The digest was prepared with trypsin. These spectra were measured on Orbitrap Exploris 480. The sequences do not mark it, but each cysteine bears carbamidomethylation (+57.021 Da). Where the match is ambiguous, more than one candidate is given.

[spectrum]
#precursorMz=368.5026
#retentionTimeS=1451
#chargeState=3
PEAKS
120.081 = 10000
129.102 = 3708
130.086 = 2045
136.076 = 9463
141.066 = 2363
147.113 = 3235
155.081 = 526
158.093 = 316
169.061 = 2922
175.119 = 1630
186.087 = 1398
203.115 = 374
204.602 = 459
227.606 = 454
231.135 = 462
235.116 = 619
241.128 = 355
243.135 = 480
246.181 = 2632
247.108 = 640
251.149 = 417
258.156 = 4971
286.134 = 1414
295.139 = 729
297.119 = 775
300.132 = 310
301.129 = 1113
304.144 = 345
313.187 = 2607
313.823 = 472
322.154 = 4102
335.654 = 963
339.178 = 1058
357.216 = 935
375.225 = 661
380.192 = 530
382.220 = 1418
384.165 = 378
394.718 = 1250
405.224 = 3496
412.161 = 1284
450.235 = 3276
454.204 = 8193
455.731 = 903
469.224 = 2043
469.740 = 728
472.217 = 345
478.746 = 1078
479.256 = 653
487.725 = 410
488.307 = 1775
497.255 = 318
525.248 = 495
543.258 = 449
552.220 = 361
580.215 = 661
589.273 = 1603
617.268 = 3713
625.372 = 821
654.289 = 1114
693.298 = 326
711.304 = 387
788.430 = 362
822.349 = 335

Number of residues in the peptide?
8 residues long.

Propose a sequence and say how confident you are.
- EARDYFM(ox)R | 99%

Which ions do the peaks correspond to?
* 120.081 = immonium F
* 136.076 = immonium Y
* 158.093 = y1-NH3
* 175.119 = y1
* 203.115 = y3-CH4SO²⁺
* 227.606 = b4-H2O²⁺
* 235.116 = y3²⁺
* 258.156 = y2-CH4SO
* 304.144 = y2-H2O
* 322.154 = y2
* 339.178 = b3-H2O
* 405.224 = y3-CH4SO
* 454.204 = b4-H2O
* 455.731 = y7-CH4SO²⁺
* 469.224 = y3
* 472.217 = b4
* 487.725 = y7²⁺
* 617.268 = b5-H2O
Likely co-fragmented peptide: EGQYHIEVK, charge 3, m/z 368.19; its peaks: y1 147.113, y2 246.181, y3 375.225, y4 488.307, y5 625.372, y6 788.430